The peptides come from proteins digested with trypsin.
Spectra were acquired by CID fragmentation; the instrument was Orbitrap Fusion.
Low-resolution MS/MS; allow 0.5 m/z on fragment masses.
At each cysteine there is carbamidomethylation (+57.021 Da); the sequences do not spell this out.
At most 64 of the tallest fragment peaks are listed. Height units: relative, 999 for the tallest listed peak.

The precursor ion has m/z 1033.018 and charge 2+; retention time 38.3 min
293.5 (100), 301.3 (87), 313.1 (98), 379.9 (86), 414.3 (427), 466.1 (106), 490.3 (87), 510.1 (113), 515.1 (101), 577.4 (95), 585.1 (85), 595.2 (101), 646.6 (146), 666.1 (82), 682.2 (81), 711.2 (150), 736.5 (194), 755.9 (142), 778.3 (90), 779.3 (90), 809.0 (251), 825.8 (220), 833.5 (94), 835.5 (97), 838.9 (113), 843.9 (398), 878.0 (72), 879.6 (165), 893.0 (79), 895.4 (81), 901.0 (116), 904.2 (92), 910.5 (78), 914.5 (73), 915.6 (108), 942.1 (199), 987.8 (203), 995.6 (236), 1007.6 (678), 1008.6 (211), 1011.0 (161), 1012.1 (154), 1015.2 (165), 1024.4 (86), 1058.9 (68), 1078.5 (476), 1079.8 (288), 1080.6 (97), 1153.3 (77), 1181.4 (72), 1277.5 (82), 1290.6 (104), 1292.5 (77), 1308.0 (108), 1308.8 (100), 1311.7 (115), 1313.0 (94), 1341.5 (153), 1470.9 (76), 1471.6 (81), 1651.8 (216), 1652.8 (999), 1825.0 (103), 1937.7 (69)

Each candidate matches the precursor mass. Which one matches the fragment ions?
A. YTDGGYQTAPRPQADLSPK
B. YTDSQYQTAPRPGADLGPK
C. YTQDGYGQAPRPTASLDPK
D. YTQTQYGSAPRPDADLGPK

Chosen: B (YTDSQYQTAPRPGADLGPK). A count of matched b and y ions gives 4 for A, 15 for B, 2 for C and 4 for D.

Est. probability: 0.99
Annotation:
1007.6	y10
1078.5	y11
414.3	y4
843.9	y16++
1651.8	b15
1008.6	y10 isotope
901.0	y17++
1311.7	b11
1290.6	y13-NH3
595.2	b5
301.3	y3
910.5	y9
1470.9	y14